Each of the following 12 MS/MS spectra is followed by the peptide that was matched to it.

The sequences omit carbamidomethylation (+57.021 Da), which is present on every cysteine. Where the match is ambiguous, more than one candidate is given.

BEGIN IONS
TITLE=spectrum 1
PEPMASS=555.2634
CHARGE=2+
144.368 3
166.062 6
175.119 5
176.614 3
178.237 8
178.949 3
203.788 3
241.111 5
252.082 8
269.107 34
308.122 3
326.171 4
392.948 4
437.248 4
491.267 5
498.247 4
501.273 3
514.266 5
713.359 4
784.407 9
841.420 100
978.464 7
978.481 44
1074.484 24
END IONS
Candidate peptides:
1. MHGAFEVYR [very strong, 99%]
Error: -0.1 ppm
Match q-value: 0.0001
What each peak is: 175.12 (y1), 437.25 (y3), 713.36 (y5), 784.41 (y6), 841.42 (y7), 978.48 (y8), 269.11 (b2), 308.12 (b3-H2O), 241.11 (a2)

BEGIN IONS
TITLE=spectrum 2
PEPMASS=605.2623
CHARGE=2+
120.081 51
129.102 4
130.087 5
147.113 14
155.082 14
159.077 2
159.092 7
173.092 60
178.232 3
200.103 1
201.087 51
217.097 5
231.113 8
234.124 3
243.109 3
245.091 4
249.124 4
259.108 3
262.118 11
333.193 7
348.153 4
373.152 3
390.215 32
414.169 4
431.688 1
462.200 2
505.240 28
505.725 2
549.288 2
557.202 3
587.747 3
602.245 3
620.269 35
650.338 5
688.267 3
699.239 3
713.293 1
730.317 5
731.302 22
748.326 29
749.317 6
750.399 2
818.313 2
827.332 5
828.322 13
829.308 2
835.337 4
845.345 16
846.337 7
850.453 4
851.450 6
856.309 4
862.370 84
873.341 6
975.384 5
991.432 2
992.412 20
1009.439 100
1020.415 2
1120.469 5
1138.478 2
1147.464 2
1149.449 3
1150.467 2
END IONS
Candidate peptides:
1. AEFNQDDGWK [very strong, 99%]
Error: +0.2 ppm
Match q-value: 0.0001
Protein match: Nucleobindin-2 isoform X1 (LOC113493950, A0A7E5VHL9)
Residues: 313-322
What each peak is: 147.11 (y1), 333.19 (y2), 390.22 (y3), 505.24 (y4), 620.27 (y5), 748.33 (y6), 862.37 (y7), 431.69 (y7^2+), 1009.44 (y8), 1138.48 (y9), 201.09 (b2), 348.15 (b3), 462.20 (b4), 129.10 (y1-H2O), 130.09 (y1-NH3), 730.32 (y6-H2O), 731.30 (y6-NH3), 845.35 (y7-NH3), 991.43 (y8-H2O), 992.41 (y8-NH3), 1120.47 (y9-H2O), 173.09 (a2), 234.12 (internal FN-CO), 243.11 (internal NQ), 262.12 (internal FN), 120.08 (immonium F), 159.09 (immonium W)

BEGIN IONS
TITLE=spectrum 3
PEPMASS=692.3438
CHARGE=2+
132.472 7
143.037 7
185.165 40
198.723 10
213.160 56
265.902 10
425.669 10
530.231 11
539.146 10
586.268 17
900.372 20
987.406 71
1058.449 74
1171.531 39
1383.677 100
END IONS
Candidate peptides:
1. LVIASGQCAGHDR [strong, 90%]
Error: +0.4 ppm
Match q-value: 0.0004
Protein match: Echinoderm microtubule-associated protein-like 2 isoform X1 (LOC113495774, A0A7E5VQQ3)
Residues: 347-359
What each peak is: 900.37 (y8), 987.41 (y9), 1058.45 (y10), 1171.53 (y11), 586.27 (y11^2+), 213.16 (b2), 185.17 (a2), 1383.68 (parent)

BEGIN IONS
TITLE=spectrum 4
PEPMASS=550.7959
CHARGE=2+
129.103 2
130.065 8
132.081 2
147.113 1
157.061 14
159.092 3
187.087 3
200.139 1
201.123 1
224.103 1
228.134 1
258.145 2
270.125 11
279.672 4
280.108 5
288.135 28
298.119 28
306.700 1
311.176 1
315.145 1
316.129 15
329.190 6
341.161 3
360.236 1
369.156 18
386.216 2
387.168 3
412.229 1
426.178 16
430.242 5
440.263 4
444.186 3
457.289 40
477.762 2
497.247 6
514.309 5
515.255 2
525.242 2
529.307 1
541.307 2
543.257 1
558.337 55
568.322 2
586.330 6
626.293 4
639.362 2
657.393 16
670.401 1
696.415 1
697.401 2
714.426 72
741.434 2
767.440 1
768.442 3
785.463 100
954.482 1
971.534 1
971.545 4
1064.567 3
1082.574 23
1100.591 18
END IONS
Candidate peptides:
1. EWAGVTPGRK [very strong, 99%]
Error: -0.2 ppm
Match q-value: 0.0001
Protein match: Medium-chain specific acyl-CoA dehydrogenase, mitochondrial (LOC113507884, A0A7E5X1R8)
Residues: 227-236
What each peak is: 147.11 (y1), 360.24 (y3), 457.29 (y4), 558.34 (y5), 279.67 (y5^2+), 714.43 (y7), 785.46 (y8), 971.55 (y9), 316.13 (b2), 387.17 (b3), 444.19 (b4), 543.26 (b5), 954.48 (b9), 129.10 (y1-H2O), 440.26 (y4-NH3), 541.31 (y5-NH3), 696.42 (y7-H2O), 697.40 (y7-NH3), 768.44 (y8-NH3), 477.76 (y9-NH3^2+), 298.12 (b2-H2O), 369.16 (b3-H2O), 426.18 (b4-H2O), 525.24 (b5-H2O), 626.29 (b6-H2O), 288.14 (a2), 1100.59 (parent), 201.12 (internal VT), 228.13 (internal AGV), 258.15 (internal GVT), 315.15 (internal WAG), 412.23 (internal TPGR), 159.09 (immonium W)

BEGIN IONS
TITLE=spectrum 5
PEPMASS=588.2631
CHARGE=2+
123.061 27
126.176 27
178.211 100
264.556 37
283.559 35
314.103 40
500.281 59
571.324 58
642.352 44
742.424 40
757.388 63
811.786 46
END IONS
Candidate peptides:
1. SDSEDAAPVER [strong, 90%]
Error: +1.2 ppm
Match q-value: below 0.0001
Protein match: Tubulin-folding cofactor B (LOC113505820, A0A7E5WUE3)
Residues: 19-29
What each peak is: 500.28 (y4), 571.32 (y5), 642.35 (y6), 757.39 (y7)

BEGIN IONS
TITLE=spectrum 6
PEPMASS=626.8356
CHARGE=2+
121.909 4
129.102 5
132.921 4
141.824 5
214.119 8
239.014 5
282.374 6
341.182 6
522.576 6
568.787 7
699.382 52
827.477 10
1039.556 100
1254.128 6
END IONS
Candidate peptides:
1. VNPDKPQEAVR [strong, 90%]
Error: -0.4 ppm
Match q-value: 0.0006
What each peak is: 699.38 (y6), 827.48 (y7), 1039.56 (y9), 214.12 (b2), 341.18 (y6-H2O^2+), 568.79 (y10-NH3^2+)

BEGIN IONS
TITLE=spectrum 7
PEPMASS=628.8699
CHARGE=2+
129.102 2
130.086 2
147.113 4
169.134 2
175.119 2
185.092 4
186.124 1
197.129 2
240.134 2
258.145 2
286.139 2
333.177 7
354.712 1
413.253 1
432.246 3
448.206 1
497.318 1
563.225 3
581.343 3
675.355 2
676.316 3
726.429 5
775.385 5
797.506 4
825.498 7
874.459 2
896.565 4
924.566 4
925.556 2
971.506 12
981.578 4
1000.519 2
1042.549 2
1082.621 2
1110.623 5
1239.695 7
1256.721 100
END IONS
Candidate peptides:
1. RNLLTQVVGEK [very strong, 99%]
Error: +0.3 ppm
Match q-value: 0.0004
Protein match: JmjC domain-containing protein 5 (LOC113502402, A0A7E5WGD0)
Residues: 315-325
What each peak is: 147.11 (y1), 333.18 (y3), 432.25 (y4), 497.32 (b4), 726.43 (b6), 825.50 (b7), 413.25 (b7^2+), 924.57 (b8), 981.58 (b9), 1110.62 (b10), 129.10 (y1-H2O), 130.09 (y1-NH3), 258.15 (y2-H2O), 1082.62 (y10-H2O), 581.34 (b5-NH3), 354.71 (b6-H2O^2+), 797.51 (a7), 896.57 (a8), 286.14 (internal VGE)

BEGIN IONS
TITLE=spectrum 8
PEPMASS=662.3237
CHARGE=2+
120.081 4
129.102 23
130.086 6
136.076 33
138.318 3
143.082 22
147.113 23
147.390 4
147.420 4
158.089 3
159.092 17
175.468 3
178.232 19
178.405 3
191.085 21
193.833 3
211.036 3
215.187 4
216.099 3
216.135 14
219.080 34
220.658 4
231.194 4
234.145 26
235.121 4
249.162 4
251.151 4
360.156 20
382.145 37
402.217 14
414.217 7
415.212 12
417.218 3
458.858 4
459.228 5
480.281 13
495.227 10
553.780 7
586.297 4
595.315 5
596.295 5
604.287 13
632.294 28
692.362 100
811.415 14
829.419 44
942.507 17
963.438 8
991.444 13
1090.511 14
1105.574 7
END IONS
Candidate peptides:
1. SMYLHPDFVSK [very strong, 99%]
Error: -0.0 ppm
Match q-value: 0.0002
Protein match: Uncharacterized protein LOC113496305 (LOC113496305, A0A7E5VSC8)
Residues: 1536-1546
What each peak is: 147.11 (y1), 234.15 (y2), 480.28 (y4), 595.32 (y5), 692.36 (y6), 829.42 (y7), 415.21 (y7^2+), 942.51 (y8), 1105.57 (y9), 219.08 (b2), 382.15 (b3), 495.23 (b4), 632.29 (b5), 991.44 (b8), 1090.51 (b9), 129.10 (y1-H2O), 130.09 (y1-NH3), 216.14 (y2-H2O), 811.42 (y7-H2O), 191.09 (a2), 963.44 (a8), 235.12 (internal HP), 251.15 (internal LH), 360.16 (internal PDF), 414.22 (internal YLH), 459.23 (internal PDFV), 120.08 (immonium F), 136.08 (immonium Y)

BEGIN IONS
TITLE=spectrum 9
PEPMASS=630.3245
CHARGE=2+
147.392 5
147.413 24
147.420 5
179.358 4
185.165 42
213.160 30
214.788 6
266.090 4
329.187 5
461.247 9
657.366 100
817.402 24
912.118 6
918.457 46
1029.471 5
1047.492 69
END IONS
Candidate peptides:
1. LVETCPVSAGAR [strong, 90%]
Error: +0.4 ppm
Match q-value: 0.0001
Protein match: Biotin--protein ligase (LOC113499624, A0A7E5W5K2)
Residues: 641-652
What each peak is: 461.25 (y5), 657.37 (y7), 329.19 (y7^2+), 817.40 (y8), 918.46 (y9), 1047.49 (y10), 213.16 (b2), 1029.47 (y10-H2O), 185.17 (a2)

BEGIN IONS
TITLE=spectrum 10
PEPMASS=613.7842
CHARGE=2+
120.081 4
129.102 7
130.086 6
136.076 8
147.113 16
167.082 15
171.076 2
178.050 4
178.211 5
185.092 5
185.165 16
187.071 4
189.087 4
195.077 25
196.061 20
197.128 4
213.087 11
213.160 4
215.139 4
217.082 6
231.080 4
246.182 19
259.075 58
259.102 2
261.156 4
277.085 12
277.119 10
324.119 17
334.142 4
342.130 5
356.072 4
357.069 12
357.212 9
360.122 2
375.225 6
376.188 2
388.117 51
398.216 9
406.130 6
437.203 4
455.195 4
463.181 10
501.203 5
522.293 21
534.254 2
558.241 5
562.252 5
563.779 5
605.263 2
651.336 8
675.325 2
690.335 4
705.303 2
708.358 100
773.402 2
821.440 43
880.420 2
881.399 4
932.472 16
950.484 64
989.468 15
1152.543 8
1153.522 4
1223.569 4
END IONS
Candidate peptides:
1. EM(+15.99)ELGEFEVK [very strong, 99%]
Error: +0.2 ppm
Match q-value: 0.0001
Protein match: RNA-binding protein NOB1 (LOC113493801, A0A7E5VH95)
Residues: 238-247
What each peak is: 147.11 (y1), 246.18 (y2), 375.23 (y3), 522.29 (y4), 651.34 (y5), 708.36 (y6), 821.44 (y7), 950.48 (y8), 277.09 (b2), 406.13 (b3), 129.10 (y1-H2O), 130.09 (y1-NH3), 357.21 (y3-H2O), 932.47 (y8-H2O), 213.09 (b2-CH4SO), 259.08 (b2-H2O), 342.13 (b3-CH4SO), 388.12 (b3-H2O), 501.20 (b4-H2O), 187.07 (internal GE), 277.12 (internal EF), 334.14 (internal GEF), 376.19 (internal FEV), 463.18 (internal GEFE), 120.08 (immonium F)

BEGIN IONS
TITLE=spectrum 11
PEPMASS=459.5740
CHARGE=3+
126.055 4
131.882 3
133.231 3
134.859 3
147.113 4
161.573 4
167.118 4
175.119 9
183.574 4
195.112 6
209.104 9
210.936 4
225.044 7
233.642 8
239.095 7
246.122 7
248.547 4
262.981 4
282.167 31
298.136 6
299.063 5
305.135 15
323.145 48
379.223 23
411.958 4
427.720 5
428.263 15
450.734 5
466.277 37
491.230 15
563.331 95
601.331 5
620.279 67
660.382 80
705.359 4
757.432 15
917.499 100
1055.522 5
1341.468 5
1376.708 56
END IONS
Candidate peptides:
1. HANPAEPPPPPPR [very strong, 99%]
Error: +0.4 ppm
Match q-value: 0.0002
Protein match: La-related protein 1-like (LOC113508673, A0A7E5X2W4)
Residues: 921-933
What each peak is: 175.12 (y1), 466.28 (y4), 233.64 (y4^2+), 563.33 (y5), 282.17 (y5^2+), 660.38 (y6), 757.43 (y7), 379.22 (y7^2+), 209.10 (b2), 323.15 (b3), 491.23 (b5), 246.12 (b5^2+), 620.28 (b6), 305.14 (b3-H2O), 1376.71 (parent), 167.12 (internal PP-CO), 195.11 (internal PP)

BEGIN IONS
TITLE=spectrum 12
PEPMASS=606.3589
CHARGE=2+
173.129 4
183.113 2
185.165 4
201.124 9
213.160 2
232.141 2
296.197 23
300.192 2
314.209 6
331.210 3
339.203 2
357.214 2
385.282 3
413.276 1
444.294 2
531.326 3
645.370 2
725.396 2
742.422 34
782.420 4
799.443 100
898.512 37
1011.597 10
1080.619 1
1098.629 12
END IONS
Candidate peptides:
1. ISLVGPNSIVGR [very strong, 99%]
Error: -0.1 ppm
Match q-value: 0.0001
Protein match: Superoxide dismutase [Cu-Zn] (LOC113505811, A0A7E5WV88)
Residues: 104-115
What each peak is: 232.14 (y2), 331.21 (y3), 444.29 (y4), 531.33 (y5), 645.37 (y6), 742.42 (y7), 799.44 (y8), 898.51 (y9), 1011.60 (y10), 1098.63 (y11), 201.12 (b2), 314.21 (b3), 413.28 (b4), 725.40 (y7-NH3), 782.42 (y8-NH3), 1080.62 (y11-H2O), 183.11 (b2-H2O), 296.20 (b3-H2O), 173.13 (a2), 385.28 (a4), 185.17 (internal LV-CO), 213.16 (internal LV), 300.19 (internal SLV), 357.21 (internal SLVG)

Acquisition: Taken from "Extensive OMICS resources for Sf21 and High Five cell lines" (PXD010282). The study covers Spodoptera frugiperda and Trichoplusia ni. Peptides were produced with trypsin as the protease. The peak lists were processed by MaxQuant, which moves fragments of known charge to their 1+ m/z.